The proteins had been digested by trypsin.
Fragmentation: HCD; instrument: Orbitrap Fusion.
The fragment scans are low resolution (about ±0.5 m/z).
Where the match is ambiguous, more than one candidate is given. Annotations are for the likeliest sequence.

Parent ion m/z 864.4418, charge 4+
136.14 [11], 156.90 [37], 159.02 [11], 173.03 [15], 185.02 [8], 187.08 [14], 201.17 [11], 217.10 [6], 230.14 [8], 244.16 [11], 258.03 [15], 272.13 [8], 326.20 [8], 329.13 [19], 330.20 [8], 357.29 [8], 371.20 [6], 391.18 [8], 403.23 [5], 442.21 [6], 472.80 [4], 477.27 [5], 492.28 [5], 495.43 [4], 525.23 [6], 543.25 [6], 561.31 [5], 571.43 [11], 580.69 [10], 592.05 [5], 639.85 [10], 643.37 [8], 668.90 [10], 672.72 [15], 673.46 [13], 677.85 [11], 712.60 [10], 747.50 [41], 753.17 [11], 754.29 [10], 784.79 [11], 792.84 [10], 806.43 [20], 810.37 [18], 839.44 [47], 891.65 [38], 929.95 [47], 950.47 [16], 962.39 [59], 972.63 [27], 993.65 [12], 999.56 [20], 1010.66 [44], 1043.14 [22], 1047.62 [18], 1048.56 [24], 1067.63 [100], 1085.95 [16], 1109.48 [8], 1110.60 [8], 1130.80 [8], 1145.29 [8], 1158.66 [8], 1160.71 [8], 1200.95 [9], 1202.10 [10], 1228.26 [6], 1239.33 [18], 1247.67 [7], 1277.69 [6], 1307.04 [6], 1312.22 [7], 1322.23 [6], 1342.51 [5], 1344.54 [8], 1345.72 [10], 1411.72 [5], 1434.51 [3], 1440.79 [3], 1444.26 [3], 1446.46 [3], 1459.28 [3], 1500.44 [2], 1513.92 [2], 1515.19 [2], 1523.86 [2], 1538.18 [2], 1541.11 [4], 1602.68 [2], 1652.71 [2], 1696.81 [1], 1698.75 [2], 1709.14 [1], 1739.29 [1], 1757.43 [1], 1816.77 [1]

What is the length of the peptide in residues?
Number of residues: 32.

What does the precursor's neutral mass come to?
First m/z − 1.00728, then × 4: 3453.738 Da.

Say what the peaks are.
mz,ion
173.03,a2
201.17,b2
244.16,y2
329.13,b3
391.18,y3
442.21,b4
571.43,b5
747.50,y6
929.95,y26^3+
962.39,b18^2+ or y27^3+
972.63,y8-H2O
1043.14,y29^3+
1047.62,y9
1085.95,y30^3+
1160.71,y10
1247.67,y11
1345.72,b26-H2O^2+

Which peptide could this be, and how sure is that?
SLQLEPSFVGNKHLEDAGSTPSIGENDLKFPK, probability 99%